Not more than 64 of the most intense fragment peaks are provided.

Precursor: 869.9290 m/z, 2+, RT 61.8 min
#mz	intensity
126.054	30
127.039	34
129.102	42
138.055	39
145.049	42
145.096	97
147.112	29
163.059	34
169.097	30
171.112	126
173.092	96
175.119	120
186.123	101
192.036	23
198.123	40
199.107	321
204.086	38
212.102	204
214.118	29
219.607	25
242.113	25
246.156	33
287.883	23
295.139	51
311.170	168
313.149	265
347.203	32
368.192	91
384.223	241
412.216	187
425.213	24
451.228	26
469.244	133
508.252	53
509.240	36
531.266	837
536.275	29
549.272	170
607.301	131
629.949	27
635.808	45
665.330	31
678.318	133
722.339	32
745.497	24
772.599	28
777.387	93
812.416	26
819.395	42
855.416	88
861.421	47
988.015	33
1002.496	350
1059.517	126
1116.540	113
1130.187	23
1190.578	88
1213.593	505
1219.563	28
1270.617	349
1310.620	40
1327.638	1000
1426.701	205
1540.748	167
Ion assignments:
mz,ion
175.12,y_1
246.16,y_2
347.20,y_3
549.27,y_4
678.32,y_5
777.39,y_6
1002.50,y_8
1059.52,y_9
1116.54,y_10
1213.59,y_11
607.30,y_11 2+
1270.62,y_12
635.81,y_12 2+
1327.64,y_13
1426.70,y_14
1540.75,y_15
819.40,y_16 2+
199.11,b_2
313.15,b_3
412.22,b_4
469.24,b_5
1190.58,b_13
531.27,y_4-H2O
1310.62,y_13-NH3
295.14,b_3-H2O
451.23,b_5-H2O
508.25,b_6-H2O
509.24,b_6-NH3
171.11,a_2
384.22,a_4
861.42,parent-NH3 2+
145.10,int. TA-CO
173.09,int. TA
186.12,int. NV-CO
212.10,int. PN
214.12,int. NV
311.17,int. PNV
368.19,int. PNVG
425.21,int. PNVGG
Best candidate: TPNVGGPGGPQVEW[Oxidation]TAR, 0.90
Error: +0.0 ppm; Bond coverage: 15 of 16; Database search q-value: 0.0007; Protein's organism: Mus musculus; Order not shown by the fragments: P10-Q11

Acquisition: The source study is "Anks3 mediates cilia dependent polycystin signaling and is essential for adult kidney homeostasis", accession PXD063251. The sample was prepared from Mus musculus. Sample conditions: strain: Pkd1 flox/flox; Pax8rtTA; TetOCre; material: primary kidney cell culture; extract: anti-Anks3 immunoprecipitate, 75 kDa gel band. Proteins were subjected to digestion with trypsin. Data were collected on Q Exactive Plus.